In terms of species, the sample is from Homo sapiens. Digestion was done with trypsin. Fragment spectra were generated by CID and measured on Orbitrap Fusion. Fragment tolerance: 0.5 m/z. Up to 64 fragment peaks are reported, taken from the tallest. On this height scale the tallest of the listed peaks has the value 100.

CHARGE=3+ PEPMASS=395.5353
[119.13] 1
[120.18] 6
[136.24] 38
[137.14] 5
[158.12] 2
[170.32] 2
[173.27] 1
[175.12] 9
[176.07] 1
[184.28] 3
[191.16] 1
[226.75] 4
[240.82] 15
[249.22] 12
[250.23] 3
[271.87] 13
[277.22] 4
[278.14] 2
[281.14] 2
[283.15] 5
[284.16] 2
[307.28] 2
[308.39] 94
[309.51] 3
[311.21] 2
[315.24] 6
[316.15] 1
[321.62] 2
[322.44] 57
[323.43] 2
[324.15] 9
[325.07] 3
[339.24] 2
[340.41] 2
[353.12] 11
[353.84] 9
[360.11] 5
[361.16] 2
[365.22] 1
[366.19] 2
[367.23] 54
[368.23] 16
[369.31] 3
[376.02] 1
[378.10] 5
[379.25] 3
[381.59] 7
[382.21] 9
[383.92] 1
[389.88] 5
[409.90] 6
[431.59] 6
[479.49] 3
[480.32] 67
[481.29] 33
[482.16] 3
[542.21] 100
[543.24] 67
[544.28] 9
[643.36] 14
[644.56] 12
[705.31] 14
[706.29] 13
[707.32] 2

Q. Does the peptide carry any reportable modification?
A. Yes, as follows: a TMT 6/10/11-plex tag on the N-terminus and methylthio (MMTS) blocking on C6.

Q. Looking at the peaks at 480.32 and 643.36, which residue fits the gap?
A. Here the gap is 163.04, a match for tyrosine (Y) with its residue mass of 163.06.

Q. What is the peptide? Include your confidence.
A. [TMT6plex]-HLYFAC[Methylthio]R (0.95)

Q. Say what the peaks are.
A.
120.18  imm. F
136.24  imm. Y
158.12  y1-17
175.12  y1
184.28  b1^2+
240.82  b2^2+
271.87  y4^2+
322.44  b3^2+
324.15  y2
353.12  y5^2+
367.23  b1
368.23  b1 isotope
378.10  y3-17
409.90  y6^2+
480.32  b2
542.21  y4
643.36  b3
705.31  y5

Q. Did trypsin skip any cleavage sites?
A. No, none.

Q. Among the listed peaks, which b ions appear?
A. b1, b2 and b3.

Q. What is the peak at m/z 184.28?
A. The peak at m/z 184.28 is b1^2+: the first residue (H), charge 2+.